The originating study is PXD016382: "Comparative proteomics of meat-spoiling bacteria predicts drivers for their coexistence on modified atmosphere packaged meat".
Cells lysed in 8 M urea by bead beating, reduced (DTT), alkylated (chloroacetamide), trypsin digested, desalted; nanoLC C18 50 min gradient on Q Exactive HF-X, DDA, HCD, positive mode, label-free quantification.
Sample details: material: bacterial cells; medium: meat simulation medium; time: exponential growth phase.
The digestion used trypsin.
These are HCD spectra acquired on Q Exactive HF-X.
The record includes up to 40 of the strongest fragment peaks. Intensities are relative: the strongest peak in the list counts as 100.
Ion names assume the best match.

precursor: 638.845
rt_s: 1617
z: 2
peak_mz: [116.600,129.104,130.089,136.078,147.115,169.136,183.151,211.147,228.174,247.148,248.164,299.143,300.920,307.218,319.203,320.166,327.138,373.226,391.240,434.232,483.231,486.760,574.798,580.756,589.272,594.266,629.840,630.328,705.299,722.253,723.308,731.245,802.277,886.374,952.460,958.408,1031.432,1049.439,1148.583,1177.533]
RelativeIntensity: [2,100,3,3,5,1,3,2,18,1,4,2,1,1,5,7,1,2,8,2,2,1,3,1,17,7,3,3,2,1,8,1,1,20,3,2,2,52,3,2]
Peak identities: b3-H2O 307.218; y10++ 574.798; p-H2O++ 629.840; p-NH3++ 630.328; y8 952.460; y10 1148.583
Putative peptide: KPVTNENATFR (uncertain)